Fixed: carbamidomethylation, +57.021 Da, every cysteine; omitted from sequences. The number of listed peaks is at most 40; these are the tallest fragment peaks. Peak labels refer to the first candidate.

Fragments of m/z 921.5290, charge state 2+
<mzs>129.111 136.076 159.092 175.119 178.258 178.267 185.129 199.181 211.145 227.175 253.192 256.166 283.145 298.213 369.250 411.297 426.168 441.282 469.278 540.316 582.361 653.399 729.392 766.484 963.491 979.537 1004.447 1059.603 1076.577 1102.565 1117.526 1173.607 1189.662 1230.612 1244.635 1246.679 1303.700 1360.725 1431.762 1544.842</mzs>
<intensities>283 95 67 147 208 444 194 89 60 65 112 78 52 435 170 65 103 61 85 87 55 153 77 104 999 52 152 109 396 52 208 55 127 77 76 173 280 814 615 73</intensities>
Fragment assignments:
175.119	y1 +R
963.491	y9
1076.577	y10 +L
1189.662	y11 +L
1246.679	y12 +G
1303.700	y13 +G
1360.725	y14 +G
1431.762	y15 +A
1544.842	y16 +I
185.129	b2 +LA
298.213	b3 +I
411.297	b4 +I
653.399	b8
766.484	b9 +L
199.181	internal-II-CO
211.145	internal-LP
227.175	internal-II
369.250	internal-AIIA
136.076	imm. Y
Top candidate: LAIIAGGGLLPSYVAEAAR (prob. 99%)
Modifications: none; Molecular formula: C84H140N22O24; Calculated monoisotopic mass: 1841.0411 Da; Share of listed intensity explained: 67%; Bonds covered: 10 of 18; Order taken from the database: L1-A2, P11-A18

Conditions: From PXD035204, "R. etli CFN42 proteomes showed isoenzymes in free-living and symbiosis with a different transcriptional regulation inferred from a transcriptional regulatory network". The sample derives from Rhizobium etli CFN 42. Sample conditions: strain: CFN42; material: free-living cells; setting: free-living culture; time: 6 h growth; medium: minimal medium with ammonium chloride and succinate. Peptides were generated by digestion with trypsin. Instrument used: LTQ. Fragmentation used: HCD.